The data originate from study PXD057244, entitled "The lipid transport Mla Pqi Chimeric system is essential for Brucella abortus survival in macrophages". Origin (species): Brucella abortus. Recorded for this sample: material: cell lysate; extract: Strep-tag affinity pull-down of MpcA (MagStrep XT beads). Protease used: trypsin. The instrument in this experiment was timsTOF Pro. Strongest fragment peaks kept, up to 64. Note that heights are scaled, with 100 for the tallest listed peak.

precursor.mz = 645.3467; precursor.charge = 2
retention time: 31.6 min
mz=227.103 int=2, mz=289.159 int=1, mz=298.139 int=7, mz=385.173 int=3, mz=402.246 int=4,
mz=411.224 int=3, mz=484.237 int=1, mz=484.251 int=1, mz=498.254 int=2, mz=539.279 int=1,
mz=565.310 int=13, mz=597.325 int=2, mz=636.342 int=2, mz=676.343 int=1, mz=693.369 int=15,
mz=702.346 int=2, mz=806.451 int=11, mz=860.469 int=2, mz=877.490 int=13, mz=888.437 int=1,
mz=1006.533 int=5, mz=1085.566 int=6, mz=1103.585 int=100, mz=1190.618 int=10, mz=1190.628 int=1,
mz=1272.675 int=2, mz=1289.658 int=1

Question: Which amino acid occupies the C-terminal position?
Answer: Arginine (R).

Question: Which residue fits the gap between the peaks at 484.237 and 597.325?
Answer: Measured gap 113.088 versus residue mass 113.084: a match to leucine or isoleucine (L/I).

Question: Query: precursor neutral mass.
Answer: Neutral mass = 2 × (m/z − 1.00728) = 1288.679 Da.

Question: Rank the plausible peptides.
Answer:
  VSPEALQYINR - 99%

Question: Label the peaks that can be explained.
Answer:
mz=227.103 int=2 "internal-PE", mz=289.159 int=1 "y2", mz=298.139 int=7 "internal-PEA", mz=385.173 int=3 "internal-SPEA", mz=402.246 int=4 "y3",
mz=411.224 int=3 "internal-PEAL", mz=484.237 int=1 "b5", mz=484.251 int=1 "unassigned", mz=498.254 int=2 "unassigned", mz=539.279 int=1 "internal-PEALQ",
mz=565.310 int=13 "y4", mz=597.325 int=2 "b6", mz=636.342 int=2 "precursor-H2O^2", mz=676.343 int=1 "y5-NH3", mz=693.369 int=15 "y5",
mz=702.346 int=2 "internal-PEALQY", mz=806.451 int=11 "y6", mz=860.469 int=2 "y7-NH3", mz=877.490 int=13 "y7", mz=888.437 int=1 "unassigned",
mz=1006.533 int=5 "y8", mz=1085.566 int=6 "y9-H2O", mz=1103.585 int=100 "y9", mz=1190.618 int=10 "y10", mz=1190.628 int=1 "unassigned",
mz=1272.675 int=2 "unassigned", mz=1289.658 int=1 "unassigned"

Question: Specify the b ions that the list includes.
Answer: b5 and b6.

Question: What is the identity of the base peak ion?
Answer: At m/z 1103.585: y9, corresponding to the last 9 residues (PEALQYINR), charge 1+.